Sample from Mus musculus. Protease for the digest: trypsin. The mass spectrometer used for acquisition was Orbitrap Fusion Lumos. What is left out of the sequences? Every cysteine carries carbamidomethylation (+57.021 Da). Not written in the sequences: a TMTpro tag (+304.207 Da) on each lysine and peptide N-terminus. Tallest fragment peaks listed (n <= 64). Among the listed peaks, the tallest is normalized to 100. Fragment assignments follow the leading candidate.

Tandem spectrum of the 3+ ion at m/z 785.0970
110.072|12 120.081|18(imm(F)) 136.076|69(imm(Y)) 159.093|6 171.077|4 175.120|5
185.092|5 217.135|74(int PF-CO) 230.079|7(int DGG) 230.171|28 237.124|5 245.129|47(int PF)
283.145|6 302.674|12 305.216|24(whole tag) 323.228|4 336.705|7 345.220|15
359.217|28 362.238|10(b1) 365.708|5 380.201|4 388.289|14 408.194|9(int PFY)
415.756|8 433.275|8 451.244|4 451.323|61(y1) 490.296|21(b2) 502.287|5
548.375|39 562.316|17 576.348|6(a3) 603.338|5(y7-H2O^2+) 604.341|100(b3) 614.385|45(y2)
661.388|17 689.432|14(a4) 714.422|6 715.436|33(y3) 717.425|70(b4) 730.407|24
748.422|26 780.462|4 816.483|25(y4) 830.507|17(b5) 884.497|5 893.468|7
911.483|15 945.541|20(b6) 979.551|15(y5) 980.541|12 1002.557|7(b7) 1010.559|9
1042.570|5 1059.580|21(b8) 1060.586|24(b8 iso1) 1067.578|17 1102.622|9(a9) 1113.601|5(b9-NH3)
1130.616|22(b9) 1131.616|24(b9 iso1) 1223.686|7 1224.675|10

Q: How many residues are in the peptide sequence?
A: It contains 16 residues.

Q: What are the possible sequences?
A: GQNILDGGAPFYTTYK, 99%